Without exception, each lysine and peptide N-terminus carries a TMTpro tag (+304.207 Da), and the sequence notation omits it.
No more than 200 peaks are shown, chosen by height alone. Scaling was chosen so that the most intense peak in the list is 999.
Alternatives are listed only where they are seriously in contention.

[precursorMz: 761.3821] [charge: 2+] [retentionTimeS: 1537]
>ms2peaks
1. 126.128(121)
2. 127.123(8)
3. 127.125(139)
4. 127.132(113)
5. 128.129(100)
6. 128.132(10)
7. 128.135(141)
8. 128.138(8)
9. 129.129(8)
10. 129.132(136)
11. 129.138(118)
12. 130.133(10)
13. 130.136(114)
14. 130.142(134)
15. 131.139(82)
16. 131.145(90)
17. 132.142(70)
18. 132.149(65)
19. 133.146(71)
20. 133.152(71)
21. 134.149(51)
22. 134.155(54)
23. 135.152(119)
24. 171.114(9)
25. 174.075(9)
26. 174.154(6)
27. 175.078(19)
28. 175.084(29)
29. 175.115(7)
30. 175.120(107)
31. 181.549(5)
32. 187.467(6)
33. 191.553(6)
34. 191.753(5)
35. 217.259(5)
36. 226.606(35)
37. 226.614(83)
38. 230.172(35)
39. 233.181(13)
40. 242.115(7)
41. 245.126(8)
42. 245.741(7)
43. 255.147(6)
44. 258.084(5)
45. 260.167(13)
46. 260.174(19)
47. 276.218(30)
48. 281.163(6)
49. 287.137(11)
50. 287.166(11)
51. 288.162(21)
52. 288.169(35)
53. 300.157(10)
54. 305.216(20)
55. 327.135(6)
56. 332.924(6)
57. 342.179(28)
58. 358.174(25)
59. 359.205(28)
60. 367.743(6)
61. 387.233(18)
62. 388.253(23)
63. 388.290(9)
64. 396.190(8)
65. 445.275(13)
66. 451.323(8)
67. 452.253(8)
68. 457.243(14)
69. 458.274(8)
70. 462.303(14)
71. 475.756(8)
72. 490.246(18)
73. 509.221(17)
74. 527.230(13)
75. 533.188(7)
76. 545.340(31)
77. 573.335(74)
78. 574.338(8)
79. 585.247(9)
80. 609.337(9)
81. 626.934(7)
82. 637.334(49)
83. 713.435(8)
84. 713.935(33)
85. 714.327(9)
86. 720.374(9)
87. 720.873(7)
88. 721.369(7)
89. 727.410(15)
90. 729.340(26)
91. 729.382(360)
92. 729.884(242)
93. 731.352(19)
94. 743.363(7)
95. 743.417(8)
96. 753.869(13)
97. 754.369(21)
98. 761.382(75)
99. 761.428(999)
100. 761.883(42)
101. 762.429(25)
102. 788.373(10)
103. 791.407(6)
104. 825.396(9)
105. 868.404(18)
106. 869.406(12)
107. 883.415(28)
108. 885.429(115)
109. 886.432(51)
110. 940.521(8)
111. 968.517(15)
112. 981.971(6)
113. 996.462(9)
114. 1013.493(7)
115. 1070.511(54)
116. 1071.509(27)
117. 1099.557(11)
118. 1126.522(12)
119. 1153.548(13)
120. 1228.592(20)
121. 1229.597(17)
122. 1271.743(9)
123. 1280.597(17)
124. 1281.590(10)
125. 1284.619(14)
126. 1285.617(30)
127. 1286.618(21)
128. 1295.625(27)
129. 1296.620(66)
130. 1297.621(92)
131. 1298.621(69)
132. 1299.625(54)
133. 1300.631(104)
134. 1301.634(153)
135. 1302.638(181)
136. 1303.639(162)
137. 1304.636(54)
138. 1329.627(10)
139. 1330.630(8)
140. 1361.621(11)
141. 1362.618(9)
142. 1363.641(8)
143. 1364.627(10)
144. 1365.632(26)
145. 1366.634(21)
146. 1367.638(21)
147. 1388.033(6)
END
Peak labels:
y1: 175.120
y3: 359.205
y4: 490.246
y7: 731.352
y8: 788.373
y9: 885.429
y10: 1013.493
y11: 1070.511
b1: 452.253
b3: 637.334
b5: 791.407
y2-NH3: 245.126
y3-NH3: 342.179
y7-NH3: 714.327
y9-NH3: 868.404
y10-NH3: 996.462
b2-CH4SO: 445.275
b3-CH4SO: 573.335
b5-CH4SO: 727.410
b8-CH4SO: 968.517
b9-CH4SO: 1099.557
b11-H2O: 1329.627
a3: 609.337
precursor-CH4SO^2: 729.382
precursor^2: 761.382
cleaved tag: 305.216
reporter: 126.128
reporter: 127.123
reporter: 127.125
reporter: 127.132
reporter: 128.129
reporter: 128.132
reporter: 128.135
reporter: 128.138
reporter: 129.129
reporter: 129.132
reporter: 129.138
reporter: 130.133
reporter: 130.136
reporter: 130.142
reporter: 131.139
reporter: 131.145
reporter: 132.142
reporter: 132.149
reporter: 133.146
reporter: 133.152
reporter: 134.149
reporter: 134.155
reporter: 135.152
b3-CH4SO+i: 574.338
precursor-CH4SO^2+i: 729.884
precursor^2+i: 761.883
y9-NH3+i: 869.406
y9+i: 886.432
y11+i: 1071.509
b11-H2O+i: 1330.630
Sequences that fit:
* M[Oxidation]GQPGPGSMPSR, 99%
Monoisotopic mass: 1520.7400 Da | Error: +6.3 ppm | Matched intensity: 51% | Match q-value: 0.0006

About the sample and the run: The specimen is from Mus musculus. Sample details: run type: fraction series; material: neocortex; fraction: basic pH fraction 64. Proteolysis was carried out with trypsin. Fragmentation: HCD; instrument: Orbitrap Exploris 480.